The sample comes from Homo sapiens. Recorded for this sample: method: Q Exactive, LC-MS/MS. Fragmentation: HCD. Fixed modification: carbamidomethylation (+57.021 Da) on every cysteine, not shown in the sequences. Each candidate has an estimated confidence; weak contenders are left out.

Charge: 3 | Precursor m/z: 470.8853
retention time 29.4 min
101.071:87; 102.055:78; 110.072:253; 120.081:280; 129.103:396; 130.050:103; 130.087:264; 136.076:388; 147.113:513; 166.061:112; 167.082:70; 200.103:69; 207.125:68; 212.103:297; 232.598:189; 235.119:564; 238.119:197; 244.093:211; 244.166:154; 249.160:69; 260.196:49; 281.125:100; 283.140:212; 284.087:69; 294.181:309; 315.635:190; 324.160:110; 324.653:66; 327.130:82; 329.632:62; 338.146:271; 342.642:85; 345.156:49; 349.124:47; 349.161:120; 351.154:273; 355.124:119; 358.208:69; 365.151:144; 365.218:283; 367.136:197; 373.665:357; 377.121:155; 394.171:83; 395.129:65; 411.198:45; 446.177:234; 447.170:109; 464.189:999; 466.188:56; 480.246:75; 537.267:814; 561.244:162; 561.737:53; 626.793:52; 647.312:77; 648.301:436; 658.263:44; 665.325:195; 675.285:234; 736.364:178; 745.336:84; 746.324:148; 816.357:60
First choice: PHNDPNAQGDAFK
Conf.: 0.99
Modified residues: none
Matched intensity: 76%
Protein match: U1 small nuclear ribonucleoprotein 70 kDa (SNRNP70, P08621)
Protein positions: 91-103
Residues whose order the peaks leave open: P1-H2
Fragment assignments:
101.07 → imm. Q
110.07 → imm. H
120.08 → imm. F
129.10 → y1-H2O
130.09 → y1-NH3
147.11 → y1
200.10 → AQ internal
207.13 → a2
212.10 → PN internal
232.60 → b4++
235.12 → b2
244.09 → GDA internal
281.13 → b5++
283.14 → PNA internal
294.18 → y2
324.16 → y6-H2O++
324.65 → y6-NH3++
327.13 → NDP internal
329.63 → b6-NH3++
338.15 → b6++
349.16 → b3
365.15 → b7-NH3++
365.22 → y3
367.14 → HND internal
373.67 → b7++
411.20 → PNAQ internal
446.18 → b4-H2O
464.19 → b4
480.25 → y4
537.27 → y5
561.24 → b5
647.31 → y6-H2O
648.30 → y6-NH3
658.26 → b6-NH3
665.33 → y6
675.29 → b6
736.36 → y7
746.32 → b7